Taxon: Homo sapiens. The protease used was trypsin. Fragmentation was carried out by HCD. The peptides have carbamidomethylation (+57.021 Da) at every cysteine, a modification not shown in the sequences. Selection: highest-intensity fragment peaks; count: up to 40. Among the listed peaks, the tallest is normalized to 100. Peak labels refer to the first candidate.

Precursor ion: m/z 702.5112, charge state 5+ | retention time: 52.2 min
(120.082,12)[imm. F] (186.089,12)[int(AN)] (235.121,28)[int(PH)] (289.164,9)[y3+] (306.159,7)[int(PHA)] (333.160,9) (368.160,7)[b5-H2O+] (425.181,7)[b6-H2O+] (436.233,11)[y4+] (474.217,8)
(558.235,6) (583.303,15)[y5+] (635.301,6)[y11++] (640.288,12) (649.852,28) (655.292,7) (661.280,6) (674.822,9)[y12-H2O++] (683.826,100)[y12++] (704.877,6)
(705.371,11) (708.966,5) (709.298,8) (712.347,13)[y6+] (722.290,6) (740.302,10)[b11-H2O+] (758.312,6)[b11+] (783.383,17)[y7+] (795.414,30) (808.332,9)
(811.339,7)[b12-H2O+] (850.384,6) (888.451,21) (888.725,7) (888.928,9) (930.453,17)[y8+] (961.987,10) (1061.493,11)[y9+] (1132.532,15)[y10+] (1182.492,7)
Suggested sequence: GSGPSGGSGGGANGTSFSYTFHGDPHAMFAEFFGGR, probable
Mods: none | Elemental formula: C154H210N44O50S | Calculated monoisotopic mass: 3507.4963 Da | Error: +6.6 ppm | Matched intensity: 60% | Bond coverage: 11 of 35 | Protein: DnaJ homolog subfamily B member 1 (DNAJB1, P25685) | Order taken from the database: G1-G11, A12-D24, G34-R36